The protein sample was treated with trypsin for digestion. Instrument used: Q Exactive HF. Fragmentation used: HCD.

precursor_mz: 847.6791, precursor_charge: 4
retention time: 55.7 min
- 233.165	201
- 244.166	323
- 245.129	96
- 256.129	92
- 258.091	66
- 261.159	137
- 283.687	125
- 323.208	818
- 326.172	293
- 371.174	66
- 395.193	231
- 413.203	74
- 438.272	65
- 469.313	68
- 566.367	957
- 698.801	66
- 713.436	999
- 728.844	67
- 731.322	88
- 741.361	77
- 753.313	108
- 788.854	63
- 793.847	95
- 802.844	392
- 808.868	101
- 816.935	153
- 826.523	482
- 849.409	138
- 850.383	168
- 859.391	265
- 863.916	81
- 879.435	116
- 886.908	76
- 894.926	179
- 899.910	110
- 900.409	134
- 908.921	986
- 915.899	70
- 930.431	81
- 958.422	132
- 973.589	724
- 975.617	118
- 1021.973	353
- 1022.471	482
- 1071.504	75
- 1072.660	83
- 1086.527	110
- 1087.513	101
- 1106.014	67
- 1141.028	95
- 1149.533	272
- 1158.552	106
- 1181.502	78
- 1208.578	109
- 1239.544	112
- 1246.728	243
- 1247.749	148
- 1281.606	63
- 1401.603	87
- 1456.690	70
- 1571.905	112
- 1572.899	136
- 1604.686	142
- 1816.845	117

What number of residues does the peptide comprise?
The peptide has 29 residues.

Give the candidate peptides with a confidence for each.
IVPRDC[Carbamidomethyl]GC[Carbamidomethyl]KPC[Carbamidomethyl]IC[Carbamidomethyl]TVPEVSSVFIFPPKPK
Match confidence: almost certain

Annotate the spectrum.
233.165 → FI-CO internal
244.166 → y_2
245.129 → FP internal
258.091 → PC[Carbamidomethyl] internal
261.159 → FI internal
283.687 → y_5(2+)
323.208 → PPK internal
326.172 → VPE internal
371.174 → PC[Carbamidomethyl]I internal
395.193 → b_10(3+)
413.203 → PEVS internal
469.313 → y_4
566.367 → y_5
713.436 → y_6
728.844 → b_12(2+)
731.322 → PC[Carbamidomethyl]IC[Carbamidomethyl]TV internal
741.361 → b_6
808.868 → b_13(2+)
826.523 → y_7
850.383 → b_14-H2O(2+)
859.391 → b_14(2+)
899.910 → b_15-H2O(2+)
900.409 → b_15-NH3(2+)
908.921 → b_15(2+)
930.431 → a_8
958.422 → b_8
973.589 → y_8
1021.973 → b_17(2+)
1022.471 → b_17(2+) iso1
1071.504 → b_18(2+)
1072.660 → y_9
1086.527 → b_9
1106.014 → b_19-H2O(2+)
1149.533 → b_20-H2O(2+)
1158.552 → b_20(2+)
1246.728 → y_11
1281.606 → b_22(2+)
1456.690 → b_12
1571.905 → y_14
1572.899 → y_14 iso1
1816.845 → b_15

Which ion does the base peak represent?
m/z 713.436 is identified as y_6, representing the last 6 residues (FPPKPK), charge 1+.

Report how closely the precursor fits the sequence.
Theoretical m/z 847.6826; mass error -4.1 ppm.